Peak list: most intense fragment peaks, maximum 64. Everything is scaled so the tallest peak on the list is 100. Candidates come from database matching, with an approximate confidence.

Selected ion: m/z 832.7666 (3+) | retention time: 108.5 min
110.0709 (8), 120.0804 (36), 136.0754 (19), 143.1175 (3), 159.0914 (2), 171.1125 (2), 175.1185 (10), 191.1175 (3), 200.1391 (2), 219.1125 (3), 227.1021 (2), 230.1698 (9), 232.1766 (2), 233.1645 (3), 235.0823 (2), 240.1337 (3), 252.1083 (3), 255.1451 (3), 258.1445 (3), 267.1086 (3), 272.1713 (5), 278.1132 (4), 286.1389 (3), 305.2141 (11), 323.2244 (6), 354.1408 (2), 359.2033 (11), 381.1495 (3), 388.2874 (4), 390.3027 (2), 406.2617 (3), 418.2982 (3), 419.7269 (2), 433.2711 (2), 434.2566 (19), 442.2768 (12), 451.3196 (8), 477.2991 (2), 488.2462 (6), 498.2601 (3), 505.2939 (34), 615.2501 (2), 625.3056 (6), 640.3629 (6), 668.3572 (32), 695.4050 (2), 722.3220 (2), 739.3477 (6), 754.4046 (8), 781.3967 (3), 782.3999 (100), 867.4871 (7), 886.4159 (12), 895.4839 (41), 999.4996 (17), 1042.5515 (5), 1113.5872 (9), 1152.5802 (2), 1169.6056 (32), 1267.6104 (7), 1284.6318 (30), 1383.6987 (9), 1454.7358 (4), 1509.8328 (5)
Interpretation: [TMTpro]-EAYNLFAVN[Deamidated]GILFNHESPR
Confidence: confident
Other candidates: nothing close
Monoisotopic mass: 2495.2770 Da | Intensity explained: 86% | Cleavages seen: 17 of 18 | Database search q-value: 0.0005 | Protein match: GDP-mannose 4,6 dehydratase (Gmds, Q8K0C9) | Location: 195-213 | Species: Mus musculus | Measured neutral mass: 2495.278 Da | Order not fixed by the main ion series: G10-I11
Explained peaks: 175.1185: y1+ +R | 272.1713: y2+ +P | 359.2033: y3+ +S | 488.2462: y4+ +E | 625.3056: y5+ +H | 739.3477: y6+ +N | 886.4159: y7+ +F | 999.4996: y8+ +L | 1169.6056: y10+ +GI | 1284.6318: y11+ +N[Deamidated] | 1383.6987: y12+ +V | 1454.7358: y13+ +A | 434.2566: b1+ +[TMTpro]-E | 505.2939: b2+ +A | 668.3572: b3+ +Y | 782.3999: b4+ +N | 895.4839: b5+ +L | 1042.5515: b6+ +F | 1113.5872: b7+ +A | 255.1451: y2-NH3+ | 722.3220: y6-NH3+ | 1152.5802: y10-NH3+ | 1267.6104: y11-NH3+ | 406.2617: a1+ | 477.2991: a2+ | 640.3629: a3+ | 754.4046: a4+ | 867.4871: a5+ | 143.1175: internal AV-CO | 171.1125: internal AV | 191.1175: internal FA-CO | 219.1125: internal FA | 252.1083: internal NH | 267.1086: internal HE | 278.1132: internal YN | 286.1389: internal AVN[Deamidated] | 354.1408: internal HES | 381.1495: internal NHE | 110.0709: imm. H | 120.0804: imm. F | 136.0754: imm. Y | 305.2141: cleaved tag

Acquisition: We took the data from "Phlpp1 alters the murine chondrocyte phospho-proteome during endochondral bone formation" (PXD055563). The material is from Mus musculus. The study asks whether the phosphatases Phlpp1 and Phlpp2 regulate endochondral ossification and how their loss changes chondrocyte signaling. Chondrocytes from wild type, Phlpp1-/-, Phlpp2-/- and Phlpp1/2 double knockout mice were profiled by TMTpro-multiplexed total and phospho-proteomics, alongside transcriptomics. Experimental condition: material: chondrocytes; extract: total protein (unenriched); fraction: 08. The sample was digested using trypsin. MS used: Orbitrap Fusion Lumos.